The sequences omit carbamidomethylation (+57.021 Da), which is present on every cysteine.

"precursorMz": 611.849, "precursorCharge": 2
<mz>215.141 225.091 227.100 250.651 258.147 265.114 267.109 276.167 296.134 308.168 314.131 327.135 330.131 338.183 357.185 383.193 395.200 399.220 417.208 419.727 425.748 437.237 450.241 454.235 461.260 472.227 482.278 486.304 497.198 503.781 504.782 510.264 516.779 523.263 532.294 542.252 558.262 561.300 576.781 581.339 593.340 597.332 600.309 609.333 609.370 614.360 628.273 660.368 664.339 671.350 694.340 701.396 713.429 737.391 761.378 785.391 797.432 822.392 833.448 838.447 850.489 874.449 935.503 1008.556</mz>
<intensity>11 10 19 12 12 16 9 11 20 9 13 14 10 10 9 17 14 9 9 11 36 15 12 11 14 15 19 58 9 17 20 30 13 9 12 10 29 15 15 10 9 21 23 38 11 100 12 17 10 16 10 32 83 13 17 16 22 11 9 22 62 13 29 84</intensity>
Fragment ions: 276.17 = y2 +TR, 486.30 = y4 +PI, 614.36 = y5 +Q, 713.43 = y6 +V, 850.49 = y7 +H, 425.75 = y7++, 461.26 = y8++ +A, 1008.56 = y9 +S, 504.78 = y9++, 215.14 = b2 +TL, 510.26 = b5 +SAH, 609.33 = b6 +V, 737.39 = b7 +Q, 597.33 = y5-NH3, 833.45 = y7-NH3, 581.34 = a6, 296.13 = int. SAH, 308.17 = int. AHV, 395.20 = int. SAHV
Peptide matches:
* TLSAHVQPITR 0.99
Mods: none | Elemental formula: C53H91N17O16 | Explained intensity: 50% | Backbone bonds with an ion: 7 of 10 | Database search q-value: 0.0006

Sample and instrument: The sample is from Arabidopsis thaliana. Recorded for this sample: extract: IgG bead affinity purification, in-gel tryptic digest. Protease used: trypsin. Spectra were acquired on maXis.